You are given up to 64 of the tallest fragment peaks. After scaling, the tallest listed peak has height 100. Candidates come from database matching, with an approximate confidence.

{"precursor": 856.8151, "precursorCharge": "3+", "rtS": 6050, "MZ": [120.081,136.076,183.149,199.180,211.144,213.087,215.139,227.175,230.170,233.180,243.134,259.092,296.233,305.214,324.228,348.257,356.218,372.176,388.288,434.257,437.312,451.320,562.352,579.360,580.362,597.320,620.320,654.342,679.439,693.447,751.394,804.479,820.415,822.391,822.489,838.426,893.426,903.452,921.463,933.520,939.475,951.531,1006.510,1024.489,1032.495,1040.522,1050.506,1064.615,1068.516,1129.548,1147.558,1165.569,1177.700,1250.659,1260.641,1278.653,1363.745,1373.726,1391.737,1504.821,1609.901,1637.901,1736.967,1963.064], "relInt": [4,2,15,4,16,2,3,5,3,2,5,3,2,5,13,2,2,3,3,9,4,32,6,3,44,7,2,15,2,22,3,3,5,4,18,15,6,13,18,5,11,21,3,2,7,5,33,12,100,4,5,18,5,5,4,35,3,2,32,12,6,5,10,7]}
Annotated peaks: y1 = 451.320 | y2 = 580.362 | y3 = 693.447 | y4 = 822.489 | y5 = 951.531 | y6 = 1064.615 | y7 = 1177.700 | b1 = 434.257 | b2 = 597.320 | b3 = 654.342 | b4 = 751.394 | b5 = 838.426 | b6 = 939.475 | b7 = 1068.516 | b8 = 1165.569 | b9 = 1278.653 | b10 = 1391.737 | b11 = 1504.821 | y2-H2O = 562.352 | y4-H2O = 804.479 | y5-H2O = 933.520 | b5-H2O = 820.415 | b6-H2O = 921.463 | b7-H2O = 1050.506 | b8-H2O = 1147.558 | b9-H2O = 1260.641 | b10-H2O = 1373.726 | a7 = 1040.522 | a9 = 1250.659 | a10 = 1363.745 | internal PL-CO = 183.149 | internal LL-CO = 199.180 | internal PL = 211.144 | internal LE-CO = 215.139 | internal LL = 227.175 | internal LE = 243.134 | internal EE = 259.092 | internal PLL = 324.228 | internal LLE = 356.218 | internal LEE = 372.176 | internal PLLL = 437.312 | internal PLLLLE = 679.439 | immonium Y = 136.076 | cleaved tag = 305.214
Rank 1: (tmtpro)-EYGPSTEPLLLLEEIEK(tmtpro)
Chance of being right: 99%
Not ruled out: none found
Molecular formula: C105[13C]14H192N20[15N]4O37 | Error: +0.1 ppm | Matched intensity: 87% | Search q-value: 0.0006 | Observed mass: 2567.423 Da | Stretches of unproven order: none

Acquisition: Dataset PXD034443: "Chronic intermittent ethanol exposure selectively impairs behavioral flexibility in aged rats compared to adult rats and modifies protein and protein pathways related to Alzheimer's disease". The sample analysed here came from Rattus norvegicus. Conditions of this sample: material: hippocampus; time: aged (70 weeks old at start); tmt mix: ethanol gavage and water gavage rats; fraction: 19. Proteins were proteolysed with trypsin. Data acquired on Q Exactive HF.